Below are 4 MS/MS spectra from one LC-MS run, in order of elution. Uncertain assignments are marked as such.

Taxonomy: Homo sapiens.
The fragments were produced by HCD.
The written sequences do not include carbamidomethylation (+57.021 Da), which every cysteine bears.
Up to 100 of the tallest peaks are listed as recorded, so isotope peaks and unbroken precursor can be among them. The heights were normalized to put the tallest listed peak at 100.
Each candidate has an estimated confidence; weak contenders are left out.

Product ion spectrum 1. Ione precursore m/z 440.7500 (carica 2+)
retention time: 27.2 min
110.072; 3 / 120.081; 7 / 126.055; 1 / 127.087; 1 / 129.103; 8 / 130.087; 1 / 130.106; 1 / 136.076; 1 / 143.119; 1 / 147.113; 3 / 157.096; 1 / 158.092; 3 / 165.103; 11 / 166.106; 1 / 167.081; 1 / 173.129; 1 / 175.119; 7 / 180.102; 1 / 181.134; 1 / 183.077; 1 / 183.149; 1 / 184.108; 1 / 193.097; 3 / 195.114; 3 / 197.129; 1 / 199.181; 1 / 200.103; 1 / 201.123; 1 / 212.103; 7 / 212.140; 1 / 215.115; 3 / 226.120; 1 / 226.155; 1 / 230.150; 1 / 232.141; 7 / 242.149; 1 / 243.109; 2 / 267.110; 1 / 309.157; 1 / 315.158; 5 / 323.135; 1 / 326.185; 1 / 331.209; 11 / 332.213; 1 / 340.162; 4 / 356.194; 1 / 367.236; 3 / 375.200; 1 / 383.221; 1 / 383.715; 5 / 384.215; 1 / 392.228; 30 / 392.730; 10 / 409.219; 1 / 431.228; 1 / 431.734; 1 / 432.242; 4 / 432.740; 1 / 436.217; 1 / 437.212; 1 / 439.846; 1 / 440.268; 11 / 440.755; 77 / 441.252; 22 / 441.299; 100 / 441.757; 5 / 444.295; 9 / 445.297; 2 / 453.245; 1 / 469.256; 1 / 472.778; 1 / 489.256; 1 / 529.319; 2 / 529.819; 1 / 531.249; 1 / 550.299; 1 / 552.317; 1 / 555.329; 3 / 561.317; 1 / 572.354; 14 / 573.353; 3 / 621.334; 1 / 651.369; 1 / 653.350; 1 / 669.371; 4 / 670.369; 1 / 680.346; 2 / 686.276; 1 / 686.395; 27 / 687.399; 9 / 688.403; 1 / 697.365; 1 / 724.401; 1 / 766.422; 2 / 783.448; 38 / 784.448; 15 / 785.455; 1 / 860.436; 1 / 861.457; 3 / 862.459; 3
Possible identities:
  PPNQIVGR, probability 0.90
Formula: C38H65N13O11 | Stretches of unproven order: none
Assigned peaks:
175.119: y1+
232.141: y2+
331.209: y3+
444.295: y4+
572.354: y5+
686.395: y6+
783.448: y7+
392.228: y7++
195.114: b2+
309.157: b3+
437.212: b4+
550.299: b5+
158.092: y1-NH3+
215.115: y2-NH3+
555.329: y5-NH3+
669.371: y6-NH3+
766.422: y7-NH3+
383.715: y7-NH3++
409.219: a4+
432.242: precursor-NH3++
440.755: precursor++
129.103: int(VG-CO)
157.096: int(VG)
184.108: int(PN-CO)
212.103: int(PN)
242.149: int(QI)
243.109: int(NQ)
340.162: int(PNQ)
356.194: int(NQI)
453.245: int(PNQI)
552.317: int(PNQIV)
130.106: int(VG-CO) iso1
332.213: y3+ iso1
384.215: y7-NH3++ iso1
392.730: y7++ iso1
432.740: precursor-NH3++ iso1
441.252: precursor++ iso1
441.757: precursor++ iso2
445.297: y4+ iso1
573.353: y5+ iso1
670.369: y6-NH3+ iso1
687.399: y6+ iso1
688.403: y6+ iso2
784.448: y7+ iso1
785.455: y7+ iso2

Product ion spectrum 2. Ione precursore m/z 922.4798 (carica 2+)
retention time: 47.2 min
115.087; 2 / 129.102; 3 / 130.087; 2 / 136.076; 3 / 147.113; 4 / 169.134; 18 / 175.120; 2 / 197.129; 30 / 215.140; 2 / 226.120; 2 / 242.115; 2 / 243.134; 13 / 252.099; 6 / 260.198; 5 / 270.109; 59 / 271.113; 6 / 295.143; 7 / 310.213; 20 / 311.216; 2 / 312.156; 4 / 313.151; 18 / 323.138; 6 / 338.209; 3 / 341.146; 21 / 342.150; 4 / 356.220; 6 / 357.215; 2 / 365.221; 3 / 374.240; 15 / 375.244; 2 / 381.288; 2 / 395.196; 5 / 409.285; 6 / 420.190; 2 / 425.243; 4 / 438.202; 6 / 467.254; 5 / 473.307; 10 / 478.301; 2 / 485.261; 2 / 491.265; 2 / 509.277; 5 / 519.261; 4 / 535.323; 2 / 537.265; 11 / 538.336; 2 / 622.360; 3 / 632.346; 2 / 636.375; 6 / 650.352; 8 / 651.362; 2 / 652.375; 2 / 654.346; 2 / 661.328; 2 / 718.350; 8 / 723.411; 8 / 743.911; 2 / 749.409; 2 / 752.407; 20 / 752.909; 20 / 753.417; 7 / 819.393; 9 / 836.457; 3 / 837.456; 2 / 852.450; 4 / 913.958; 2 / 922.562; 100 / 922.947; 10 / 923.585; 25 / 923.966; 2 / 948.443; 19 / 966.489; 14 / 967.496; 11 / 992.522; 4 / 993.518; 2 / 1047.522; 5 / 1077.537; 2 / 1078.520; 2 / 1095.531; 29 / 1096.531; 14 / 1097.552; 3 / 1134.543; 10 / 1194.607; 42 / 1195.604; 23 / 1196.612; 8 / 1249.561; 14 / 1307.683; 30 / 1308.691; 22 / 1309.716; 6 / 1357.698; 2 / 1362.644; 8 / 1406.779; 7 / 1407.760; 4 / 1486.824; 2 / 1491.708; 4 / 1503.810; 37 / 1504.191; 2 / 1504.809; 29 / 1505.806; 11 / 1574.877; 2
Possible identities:
  DGPAPVIVENESYVNLK, probability 0.99
Formula: C82H130N20O28 | Stretches of unproven order: D1-G2
Assigned peaks:
147.113: y1+
260.198: y2+
374.240: y3+
473.307: y4+
636.375: y5+
723.411: y6+
852.450: y7+
966.489: y8+
1095.531: y9+
1194.607: y10+
1307.683: y11+
654.346: y11++
1406.779: y12+
1503.810: y13+
752.407: y13++
836.457: y15++
270.109: b3+
341.146: b4+
438.202: b5+
537.265: b6+
650.352: b7+
749.409: b8+
992.522: b10+
129.102: y1-H2O+
130.087: y1-NH3+
357.215: y3-NH3+
1077.537: y9-H2O+
1078.520: y9-NH3+
252.099: b3-H2O+
323.138: b4-H2O+
420.190: b5-H2O+
519.261: b6-H2O+
632.346: b7-H2O+
242.115: a3+
313.151: a4+
622.360: a7+
913.958: precursor-NH3++
169.134: int(PV-CO)
197.129: int(PV)
226.120: int(GPA)
310.213: int(PVI)
365.221: int(PAPV)
409.285: int(PVIV)
478.301: int(PAPVI)
136.076: imm Y
271.113: b3+ iso1
311.216: int(PVI) iso1
342.150: b4+ iso1
375.244: y3+ iso1
752.909: y13++ iso1
753.417: y13++ iso2
967.496: y8+ iso1
993.518: b10+ iso1
1096.531: y9+ iso1
1195.604: y10+ iso1
1196.612: y10+ iso2
1308.691: y11+ iso1
1504.809: y13+ iso1
1505.806: y13+ iso2

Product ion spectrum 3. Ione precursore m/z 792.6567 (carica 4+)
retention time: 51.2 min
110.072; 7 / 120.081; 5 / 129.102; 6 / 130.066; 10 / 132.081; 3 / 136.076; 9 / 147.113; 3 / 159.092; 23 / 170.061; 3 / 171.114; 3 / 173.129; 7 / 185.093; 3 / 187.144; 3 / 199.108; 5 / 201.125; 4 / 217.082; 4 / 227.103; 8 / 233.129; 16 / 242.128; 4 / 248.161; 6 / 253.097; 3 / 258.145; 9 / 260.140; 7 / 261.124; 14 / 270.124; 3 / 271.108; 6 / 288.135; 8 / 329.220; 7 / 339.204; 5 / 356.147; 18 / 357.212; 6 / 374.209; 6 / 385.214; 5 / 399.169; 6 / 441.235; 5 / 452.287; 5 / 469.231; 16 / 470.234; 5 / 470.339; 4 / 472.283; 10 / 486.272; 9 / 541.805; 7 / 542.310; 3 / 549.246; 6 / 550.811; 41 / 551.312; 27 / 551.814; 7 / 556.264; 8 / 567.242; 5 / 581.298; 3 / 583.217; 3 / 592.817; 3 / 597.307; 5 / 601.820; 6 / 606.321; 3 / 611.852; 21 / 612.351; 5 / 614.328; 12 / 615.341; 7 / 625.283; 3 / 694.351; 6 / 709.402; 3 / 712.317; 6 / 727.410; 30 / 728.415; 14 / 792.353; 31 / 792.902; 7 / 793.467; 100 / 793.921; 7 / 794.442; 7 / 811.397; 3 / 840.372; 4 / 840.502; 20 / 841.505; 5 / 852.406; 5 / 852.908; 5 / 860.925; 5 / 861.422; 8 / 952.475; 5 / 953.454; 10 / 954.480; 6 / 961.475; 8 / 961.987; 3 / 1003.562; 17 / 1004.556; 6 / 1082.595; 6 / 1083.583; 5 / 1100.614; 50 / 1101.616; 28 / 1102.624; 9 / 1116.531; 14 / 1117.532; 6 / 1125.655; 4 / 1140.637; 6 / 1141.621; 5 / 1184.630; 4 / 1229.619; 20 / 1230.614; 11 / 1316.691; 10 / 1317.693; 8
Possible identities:
  WTENSLGNSLHPTVTTISEPYIIQTHTK, probability 0.90
Formula: C141H219N37O46 | Stretches of unproven order: W1-T2, E3-I17
Assigned peaks:
147.113: y1+
248.161: y2+
385.214: y3+
486.272: y4+
614.328: y5+
727.410: y6+
840.502: y7+
1003.562: y8+
1100.614: y9+
550.811: y9++
615.341: y10++
1316.691: y11+
288.135: b2+
129.102: y1-H2O+
597.307: y5-NH3+
709.402: y6-H2O+
1082.595: y9-H2O+
1083.583: y9-NH3+
541.805: y9-H2O++
606.321: y10-H2O++
270.124: b2-H2O+
399.169: b3-H2O+
860.925: b16-H2O++
861.422: b16-NH3++
961.475: b18-NH3++
260.140: a2+
171.114: int(LG)
173.129: int(SL-CO)
199.108: int(PT)
201.125: int(SL)
217.082: int(SE)
227.103: int(EP)
233.129: int(PY-CO)
258.145: int(SLG)
261.124: int(PY)
374.209: int(PYI)
110.072: imm H
136.076: imm Y
159.092: imm W
542.310: y9-H2O++ iso1
551.312: y9++ iso1
551.814: y9++ iso2
728.415: y6+ iso1
841.505: y7+ iso1
1101.616: y9+ iso1
1102.624: y9+ iso2
1317.693: y11+ iso1

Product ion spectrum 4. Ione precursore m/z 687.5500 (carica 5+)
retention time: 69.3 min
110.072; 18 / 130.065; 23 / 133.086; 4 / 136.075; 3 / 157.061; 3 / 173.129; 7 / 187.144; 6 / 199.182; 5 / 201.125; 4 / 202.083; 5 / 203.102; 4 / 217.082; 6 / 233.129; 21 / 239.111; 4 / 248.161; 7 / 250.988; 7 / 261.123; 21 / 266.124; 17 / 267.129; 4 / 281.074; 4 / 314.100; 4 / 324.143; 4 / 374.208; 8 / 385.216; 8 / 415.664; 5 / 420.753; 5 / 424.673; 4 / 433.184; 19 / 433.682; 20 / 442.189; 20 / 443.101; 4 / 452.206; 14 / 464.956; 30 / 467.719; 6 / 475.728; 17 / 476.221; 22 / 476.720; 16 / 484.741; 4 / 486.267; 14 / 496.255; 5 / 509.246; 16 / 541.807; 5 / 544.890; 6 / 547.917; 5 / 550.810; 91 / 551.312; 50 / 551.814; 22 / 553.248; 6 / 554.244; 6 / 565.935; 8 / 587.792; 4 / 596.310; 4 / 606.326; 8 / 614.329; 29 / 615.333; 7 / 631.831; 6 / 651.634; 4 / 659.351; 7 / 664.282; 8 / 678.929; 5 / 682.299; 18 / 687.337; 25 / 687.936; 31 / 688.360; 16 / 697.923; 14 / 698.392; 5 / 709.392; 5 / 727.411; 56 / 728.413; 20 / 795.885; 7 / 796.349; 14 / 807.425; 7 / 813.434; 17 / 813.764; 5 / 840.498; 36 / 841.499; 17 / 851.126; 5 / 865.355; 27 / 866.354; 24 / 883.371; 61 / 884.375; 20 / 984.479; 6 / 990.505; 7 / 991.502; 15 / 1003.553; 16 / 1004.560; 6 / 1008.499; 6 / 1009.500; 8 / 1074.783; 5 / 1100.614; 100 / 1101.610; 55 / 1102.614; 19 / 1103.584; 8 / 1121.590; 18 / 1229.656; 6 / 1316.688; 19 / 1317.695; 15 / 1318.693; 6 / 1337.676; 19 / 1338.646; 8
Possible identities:
  GAHWTENSLGN(+0.98)SLHPTVTTISEPYIIQTHTK, probability 0.50
  GAHWTENSLGNSLHPTVTTISEPYIIQTHTK at M+1, probability 0.45
A deamidated peptide is hard to tell from a heavier isotope of the unmodified one.
Assigned peaks for the first candidate:
248.161: y2+
385.216: y3+
486.267: y4+
614.329: y5+
727.411: y6+
840.498: y7+
420.753: y7++
1003.553: y8+
1100.614: y9+
550.810: y9++
1229.656: y10+
1316.688: y11+
813.434: y22+++
851.126: y23+++
266.124: b3+
452.206: b4+
553.248: b5+
682.299: b6+
796.349: b7+
883.371: b8+
442.189: b8++
596.310: y5-H2O+
709.392: y6-H2O+
541.807: y9-H2O++
606.326: y10-H2O++
807.425: y14-H2O++
664.282: b6-H2O+
865.355: b8-H2O+
433.184: b8-H2O++
433.682: b8-NH3++
173.129: int(SL-CO)
201.125: int(SL)
202.083: int(NS)
203.102: int(TT)
217.082: int(SE)
233.129: int(PY-CO)
261.123: int(PY)
374.208: int(PYI)
110.072: imm H
136.075: imm Y
267.129: b3+ iso1
551.312: y9++ iso1
551.814: y9++ iso2
615.333: y5+ iso1
728.413: y6+ iso1
813.764: y22+++ iso1
841.499: y7+ iso1
866.354: b8-H2O+ iso1
884.375: b8+ iso1
1004.560: y8+ iso1
1101.610: y9+ iso1
1102.614: y9+ iso2
1317.695: y11+ iso1
1318.693: y11+ iso2